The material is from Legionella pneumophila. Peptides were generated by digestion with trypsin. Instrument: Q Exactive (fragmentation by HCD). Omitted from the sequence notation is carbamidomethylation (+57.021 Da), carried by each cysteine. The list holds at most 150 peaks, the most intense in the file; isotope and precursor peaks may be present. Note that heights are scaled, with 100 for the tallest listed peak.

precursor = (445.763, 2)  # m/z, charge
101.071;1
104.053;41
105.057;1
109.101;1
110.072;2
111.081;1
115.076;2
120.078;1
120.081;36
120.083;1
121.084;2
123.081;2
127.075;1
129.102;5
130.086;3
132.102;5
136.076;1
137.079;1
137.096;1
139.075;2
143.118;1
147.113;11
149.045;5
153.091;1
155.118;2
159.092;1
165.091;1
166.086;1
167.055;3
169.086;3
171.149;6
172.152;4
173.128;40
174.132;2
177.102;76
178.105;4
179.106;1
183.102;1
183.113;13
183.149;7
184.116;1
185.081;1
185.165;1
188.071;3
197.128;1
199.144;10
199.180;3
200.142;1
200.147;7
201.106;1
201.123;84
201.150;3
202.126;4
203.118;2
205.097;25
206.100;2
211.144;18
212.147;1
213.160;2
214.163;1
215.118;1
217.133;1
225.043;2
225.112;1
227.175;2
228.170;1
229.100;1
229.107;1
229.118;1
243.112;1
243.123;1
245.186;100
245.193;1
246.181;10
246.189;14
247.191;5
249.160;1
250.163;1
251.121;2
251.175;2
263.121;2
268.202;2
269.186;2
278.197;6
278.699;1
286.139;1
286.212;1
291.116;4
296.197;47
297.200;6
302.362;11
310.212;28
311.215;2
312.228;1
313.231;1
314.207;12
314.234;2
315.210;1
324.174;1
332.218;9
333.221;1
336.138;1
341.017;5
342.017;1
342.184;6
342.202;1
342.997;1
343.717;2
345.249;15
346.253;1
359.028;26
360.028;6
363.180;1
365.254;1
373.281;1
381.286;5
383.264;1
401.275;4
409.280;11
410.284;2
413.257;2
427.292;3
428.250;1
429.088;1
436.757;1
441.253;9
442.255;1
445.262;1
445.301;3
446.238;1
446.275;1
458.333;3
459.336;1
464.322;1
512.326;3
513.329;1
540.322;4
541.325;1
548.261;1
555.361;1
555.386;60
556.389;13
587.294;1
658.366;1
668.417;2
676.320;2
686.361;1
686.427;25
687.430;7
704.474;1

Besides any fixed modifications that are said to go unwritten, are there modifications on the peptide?
The answer is no.

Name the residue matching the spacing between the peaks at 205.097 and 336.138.
The gap is 131.041, which matches methionine (M), residue mass 131.040.

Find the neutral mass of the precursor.
The value is 889.511 Da, the product of (m/z − 1.00728) and 2.

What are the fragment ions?
177.102 -> a(2) | 555.386 -> y(5) | 104.053 -> M immonium | 120.081 -> F immonium | 310.212 -> internal PIV | 686.427 -> y(6) | 205.097 -> b(2) | 345.249 -> y(3) | 556.389 -> y(5) M+1 | 147.113 -> y(1) | 409.280 -> internal PIVV | 246.181 -> y(2) | 441.253 -> internal MPIV | 687.430 -> y(6) M+1 | 278.197 -> y(5)++ | 342.184 -> internal MPI | 129.102 -> y(1)-H2O | 178.105 -> a(2) M+1 | 130.086 -> y(1)-NH3 | 458.333 -> y(4) | 311.215 -> internal PIV M+1 | 206.100 -> b(2) M+1 | 343.717 -> y(6)++ | 410.284 -> internal PIVV M+1 | 121.084 -> F immonium M+1 | 442.255 -> internal MPIV M+1 | 346.253 -> y(3) M+1 | 228.170 -> y(2)-H2O | 105.057 -> M immonium M+1 | 336.138 -> b(3) | 312.228 -> internal IVV | 179.106 -> a(2) M+2 | 459.336 -> y(4) M+1 | 278.699 -> y(5)++ M+1 | 436.757 -> precursor-H2O++

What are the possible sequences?
GFMPIVVK
Confidence in the match: very strong, 99%